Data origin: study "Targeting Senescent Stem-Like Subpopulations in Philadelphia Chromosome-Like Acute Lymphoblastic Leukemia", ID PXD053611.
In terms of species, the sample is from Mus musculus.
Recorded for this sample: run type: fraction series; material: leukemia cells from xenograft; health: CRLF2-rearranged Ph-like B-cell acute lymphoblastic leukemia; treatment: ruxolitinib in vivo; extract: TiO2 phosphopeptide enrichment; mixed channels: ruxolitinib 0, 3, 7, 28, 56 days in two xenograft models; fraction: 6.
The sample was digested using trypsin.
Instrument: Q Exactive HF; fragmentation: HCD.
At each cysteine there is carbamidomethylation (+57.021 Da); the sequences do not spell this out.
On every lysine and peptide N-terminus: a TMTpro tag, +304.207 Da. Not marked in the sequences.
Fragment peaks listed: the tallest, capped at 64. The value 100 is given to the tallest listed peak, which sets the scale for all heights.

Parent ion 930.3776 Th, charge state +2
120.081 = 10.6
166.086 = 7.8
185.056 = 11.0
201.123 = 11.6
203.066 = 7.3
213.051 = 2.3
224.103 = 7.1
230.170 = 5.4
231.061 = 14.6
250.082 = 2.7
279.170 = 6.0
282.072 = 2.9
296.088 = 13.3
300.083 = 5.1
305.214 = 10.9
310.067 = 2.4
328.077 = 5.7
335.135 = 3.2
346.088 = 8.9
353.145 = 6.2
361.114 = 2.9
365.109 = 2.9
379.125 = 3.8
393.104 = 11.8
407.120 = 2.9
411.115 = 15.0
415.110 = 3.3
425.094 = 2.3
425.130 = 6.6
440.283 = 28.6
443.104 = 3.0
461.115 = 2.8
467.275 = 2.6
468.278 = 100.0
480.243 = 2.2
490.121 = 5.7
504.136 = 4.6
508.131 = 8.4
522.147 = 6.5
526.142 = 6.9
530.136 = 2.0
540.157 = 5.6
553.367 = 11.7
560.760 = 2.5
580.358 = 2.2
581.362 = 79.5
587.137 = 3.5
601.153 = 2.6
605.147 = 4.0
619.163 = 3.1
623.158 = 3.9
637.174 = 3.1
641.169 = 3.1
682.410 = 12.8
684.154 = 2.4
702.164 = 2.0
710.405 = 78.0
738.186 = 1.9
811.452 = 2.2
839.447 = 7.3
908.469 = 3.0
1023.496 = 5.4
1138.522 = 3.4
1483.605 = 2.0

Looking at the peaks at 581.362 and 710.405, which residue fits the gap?
The match is glutamate (E): gap 129.043, residue mass 129.043.

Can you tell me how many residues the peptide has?
A total of 12 residues.

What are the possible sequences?
YLEES[Phospho]DDDDDLF (0.99)

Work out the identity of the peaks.
b1 at 468.278 | b2 at 581.362 | b3 at 710.405 | a1 at 440.283 | internal DD at 231.061 | a3 at 682.410 | a2 at 553.367 | tag ion at 305.214 | immonium F at 120.081 | internal DDD at 346.088 | y1 at 166.086 | b4 at 839.447 | internal DD-CO at 203.066 | y2 at 279.170 | b6-H3PO4 at 1023.496 | b7-H3PO4 at 1138.522 | b5-H3PO4 at 908.469 | internal DDDD at 461.115 | a4 at 811.452 | b10-H3PO4 at 1483.605

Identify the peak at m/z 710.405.
The ion observed at m/z 710.405 is b3. It represents the first 3 residues (YLE), charge 1+.

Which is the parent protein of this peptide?
DNA topoisomerase 2-alpha (Top2a, Q01320), residues 1517 to 1528.

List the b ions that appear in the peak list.
b1, b2, b3 and b4.